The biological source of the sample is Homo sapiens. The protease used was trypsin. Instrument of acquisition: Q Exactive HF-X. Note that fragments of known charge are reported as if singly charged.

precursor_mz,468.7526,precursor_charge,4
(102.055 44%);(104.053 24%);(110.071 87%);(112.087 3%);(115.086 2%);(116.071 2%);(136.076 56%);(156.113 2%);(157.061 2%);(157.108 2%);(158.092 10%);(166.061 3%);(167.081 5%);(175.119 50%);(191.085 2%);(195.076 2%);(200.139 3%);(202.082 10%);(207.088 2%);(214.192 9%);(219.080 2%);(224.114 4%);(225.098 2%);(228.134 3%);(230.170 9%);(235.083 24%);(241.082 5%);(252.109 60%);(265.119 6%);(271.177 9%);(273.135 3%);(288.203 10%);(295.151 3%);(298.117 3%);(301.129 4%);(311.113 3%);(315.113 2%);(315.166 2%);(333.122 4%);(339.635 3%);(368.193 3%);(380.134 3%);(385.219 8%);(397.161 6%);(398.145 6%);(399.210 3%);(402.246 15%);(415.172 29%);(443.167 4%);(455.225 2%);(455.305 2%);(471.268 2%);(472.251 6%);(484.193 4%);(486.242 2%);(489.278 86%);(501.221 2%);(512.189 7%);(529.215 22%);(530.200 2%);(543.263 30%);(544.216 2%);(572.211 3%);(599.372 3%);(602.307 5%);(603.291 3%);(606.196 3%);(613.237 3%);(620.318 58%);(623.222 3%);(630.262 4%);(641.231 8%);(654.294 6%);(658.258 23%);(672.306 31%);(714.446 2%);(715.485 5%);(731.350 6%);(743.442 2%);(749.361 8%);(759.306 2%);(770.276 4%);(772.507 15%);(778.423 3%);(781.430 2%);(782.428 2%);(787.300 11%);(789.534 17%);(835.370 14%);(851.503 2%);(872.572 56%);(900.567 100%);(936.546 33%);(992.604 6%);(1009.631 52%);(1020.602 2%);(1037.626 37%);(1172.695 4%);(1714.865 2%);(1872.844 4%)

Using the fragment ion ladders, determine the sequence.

The precursor ion (m/z 468.7526, charge 4+) has a neutral mass of 1870.981 Da.

The y-ion series, read from the C-terminus, with a start of 19.018 (water plus a proton):
y1 175.119: +156.101 = R
y3 399.210: +224.091 = a gap consistent with H + S
y4 486.242: +87.032 = S
y5 543.263: +57.021 = G
y6 672.306: +129.043 = E
y7 835.370: +163.064 = Y
Interval from the last y ion to the full peptide (MH+): 1036.62 = a gap, not read here

Here is the b series, read from the N-terminus and starting from a proton (1.007):
b ion 715.485: +714.478 = a gap consistent with K(+229.16) + Q, after taking off the terminal +229.16
b ion 772.507: +57.022 = G
b ion 900.567: +128.060 = Q
b ion 1037.626: +137.059 = H

These singly charged ions give only part of the sequence: [gap 714.478]GQHYEGS[gap 224.091]R.

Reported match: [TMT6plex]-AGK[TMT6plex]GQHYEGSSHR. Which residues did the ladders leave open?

[TMT6plex]-AGK[TMT6plex] weighs 714.479, for the gap of 714.478.
SH weighs 224.091, for the gap of 224.091.
Its calculated mass is 1870.980 Da, and the precursor gives 1870.981.

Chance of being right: 99%
Ions assigned:
- imm. E, 102.055
- imm. H, 110.071
- imm. R-NH3, 112.087
- imm. Y, 136.076
- y1-H2O, 157.108
- y1-NH3, 158.092
- y1, 175.119
- intact tag, 230.170
- y2-NH3, 295.151
- y3, 399.210
- y4, 486.242
- y5, 543.263
- y6-H2O, 654.294
- y6, 672.306
- b3, 715.485
- b4, 772.507
- y7, 835.370
- a5, 872.572
- b5, 900.567
- a6, 1009.631
- b6-NH3, 1020.602
- b6, 1037.626